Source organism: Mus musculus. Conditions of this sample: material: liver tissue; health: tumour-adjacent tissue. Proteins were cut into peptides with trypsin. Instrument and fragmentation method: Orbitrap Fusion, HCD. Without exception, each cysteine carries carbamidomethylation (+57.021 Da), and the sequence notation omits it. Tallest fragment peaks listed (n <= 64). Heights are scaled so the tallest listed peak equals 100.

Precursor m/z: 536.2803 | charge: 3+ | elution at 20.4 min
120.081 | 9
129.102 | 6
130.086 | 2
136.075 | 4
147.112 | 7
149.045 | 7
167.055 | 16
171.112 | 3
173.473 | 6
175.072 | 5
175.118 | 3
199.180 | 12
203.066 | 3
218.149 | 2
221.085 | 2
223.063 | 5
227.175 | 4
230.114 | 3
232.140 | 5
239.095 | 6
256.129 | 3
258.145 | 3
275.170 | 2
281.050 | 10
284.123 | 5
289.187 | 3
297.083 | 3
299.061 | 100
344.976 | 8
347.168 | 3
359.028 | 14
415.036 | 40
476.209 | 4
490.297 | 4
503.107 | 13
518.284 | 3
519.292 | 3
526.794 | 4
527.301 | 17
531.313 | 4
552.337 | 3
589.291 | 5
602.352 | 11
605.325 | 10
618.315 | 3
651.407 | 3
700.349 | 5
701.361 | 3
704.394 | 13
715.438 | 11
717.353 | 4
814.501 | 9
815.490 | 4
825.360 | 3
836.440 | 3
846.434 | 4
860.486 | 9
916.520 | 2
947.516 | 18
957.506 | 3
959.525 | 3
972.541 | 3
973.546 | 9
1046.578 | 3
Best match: DSVASTVSGVVDK(gg)TK
Conf.: confident
Other contenders: none in contention
Chemical formula: C66H115N19O27 | Mass error: -1.2 ppm | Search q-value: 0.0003 | Protein: Perilipin-2 (Plin2, P43883) | Measured neutral mass: 1605.819 Da | Order not fixed by the main ion series: D1-S2, V3-T6, G9-V10, K13-T14
Peak annotations: 129.10 [y1-H2O], 130.09 [y1-NH3], 147.11 [y1], 175.07 [a2], 203.07 [b2], 284.12 [b3-H2O], 490.30 [y3], 605.33 [y4], 704.39 [y5], 860.49 [y7], 947.52 [y8], 1046.58 [y9]